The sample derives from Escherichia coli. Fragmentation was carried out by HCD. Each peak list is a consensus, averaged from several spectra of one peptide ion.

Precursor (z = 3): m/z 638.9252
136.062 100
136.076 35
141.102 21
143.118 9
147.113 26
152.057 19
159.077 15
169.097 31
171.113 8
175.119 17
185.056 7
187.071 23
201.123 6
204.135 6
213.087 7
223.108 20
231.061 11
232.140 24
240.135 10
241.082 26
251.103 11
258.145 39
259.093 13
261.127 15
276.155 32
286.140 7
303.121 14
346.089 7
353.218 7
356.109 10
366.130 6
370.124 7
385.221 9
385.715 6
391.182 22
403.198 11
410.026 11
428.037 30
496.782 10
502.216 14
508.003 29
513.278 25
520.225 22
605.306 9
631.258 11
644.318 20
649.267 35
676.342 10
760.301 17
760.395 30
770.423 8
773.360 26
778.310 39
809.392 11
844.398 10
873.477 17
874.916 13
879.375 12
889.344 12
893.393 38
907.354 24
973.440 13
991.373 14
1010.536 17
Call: LGLSYDDDEEEEEDEK 0.99
Chemical formula: C78H115N17O39
Monoisotopic mass: 1913.7538 Da
Source protein: Der GTPase-activating protein YihI (yihI, P0A8H6)
Explained peaks: 136.076 (imm. Y), 143.118 (a2), 147.113 (y1), 171.113 (b2), 258.145 (y2-H2O), 276.155 (y2), 346.089 (internal-DDD), 353.218 (b4-H2O), 366.130 (internal-SYD), 391.182 (y3), 502.216 (y4-H2O), 520.225 (y4), 631.258 (y5-H2O), 649.267 (y5), 760.301 (y6-H2O), 778.310 (y6), 879.375 (b8), 889.344 (y7-H2O), 907.354 (y7)